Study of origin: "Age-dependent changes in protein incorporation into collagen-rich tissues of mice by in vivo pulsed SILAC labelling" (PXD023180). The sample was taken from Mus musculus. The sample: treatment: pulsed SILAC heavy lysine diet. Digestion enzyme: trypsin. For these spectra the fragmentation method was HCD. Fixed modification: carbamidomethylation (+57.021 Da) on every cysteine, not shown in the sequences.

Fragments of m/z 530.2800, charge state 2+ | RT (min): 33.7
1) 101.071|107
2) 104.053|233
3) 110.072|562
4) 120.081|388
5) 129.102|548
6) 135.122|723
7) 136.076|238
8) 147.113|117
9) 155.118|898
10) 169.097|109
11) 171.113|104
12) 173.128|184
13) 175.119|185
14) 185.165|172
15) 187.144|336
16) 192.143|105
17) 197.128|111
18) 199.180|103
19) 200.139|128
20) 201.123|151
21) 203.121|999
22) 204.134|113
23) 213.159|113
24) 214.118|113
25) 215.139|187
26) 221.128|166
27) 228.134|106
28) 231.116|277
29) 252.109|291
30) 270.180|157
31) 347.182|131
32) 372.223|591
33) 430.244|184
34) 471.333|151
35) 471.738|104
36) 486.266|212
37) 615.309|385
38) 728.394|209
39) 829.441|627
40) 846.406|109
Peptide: VMTIENPAGK (0.99)
Modifications: none; Chemical formula: C45H78N12O15S; Calculated mass: 1058.5430 Da; Bond coverage: 7 of 9; Protein: Titin (Ttn, A2ASS6); Location: 22635-22644
Peak labels: 104.053 [Imm-M] | 129.102 [y1-H2O] | 147.113 [y1] | 203.121 [a2] | 204.134 [y2] | 231.116 [b2] | 372.223 [y4] | 471.738 [y9-H2O(2+)] | 486.266 [y5] | 615.309 [y6] | 728.394 [y7] | 829.441 [y8]